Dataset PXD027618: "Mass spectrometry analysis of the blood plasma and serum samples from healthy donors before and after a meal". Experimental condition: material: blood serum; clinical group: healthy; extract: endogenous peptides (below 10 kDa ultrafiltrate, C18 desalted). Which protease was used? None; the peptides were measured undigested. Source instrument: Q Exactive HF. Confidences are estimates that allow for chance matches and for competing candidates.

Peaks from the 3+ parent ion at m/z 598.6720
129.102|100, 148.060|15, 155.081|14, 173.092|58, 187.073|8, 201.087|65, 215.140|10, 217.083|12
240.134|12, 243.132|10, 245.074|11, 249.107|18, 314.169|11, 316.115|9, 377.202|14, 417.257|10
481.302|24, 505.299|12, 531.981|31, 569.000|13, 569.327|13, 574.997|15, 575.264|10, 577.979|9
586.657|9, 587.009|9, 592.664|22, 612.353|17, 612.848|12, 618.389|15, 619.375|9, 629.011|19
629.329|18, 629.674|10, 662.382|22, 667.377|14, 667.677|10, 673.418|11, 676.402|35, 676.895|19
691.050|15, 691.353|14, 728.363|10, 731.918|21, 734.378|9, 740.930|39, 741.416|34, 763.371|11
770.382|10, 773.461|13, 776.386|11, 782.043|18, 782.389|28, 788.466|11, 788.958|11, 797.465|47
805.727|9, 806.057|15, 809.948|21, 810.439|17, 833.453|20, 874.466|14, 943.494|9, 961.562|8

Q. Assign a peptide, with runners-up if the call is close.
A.
* AEIEKFDKSKLKKTE, high

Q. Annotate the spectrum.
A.
148.06	y1+
173.09	a2+
201.09	b2+
249.11	y2+
314.17	b3+
377.20	y3+
417.26	y7++
481.30	y8++
505.30	y4+
531.98	y13+++
592.66	precursor-H2O+++
612.35	y10++
618.39	y5+
676.40	y11++
731.92	y12-H2O++
740.93	y12++
773.46	b13++
788.47	y13-H2O++
788.96	y13-NH3++
797.47	y13++
943.49	b8-H2O+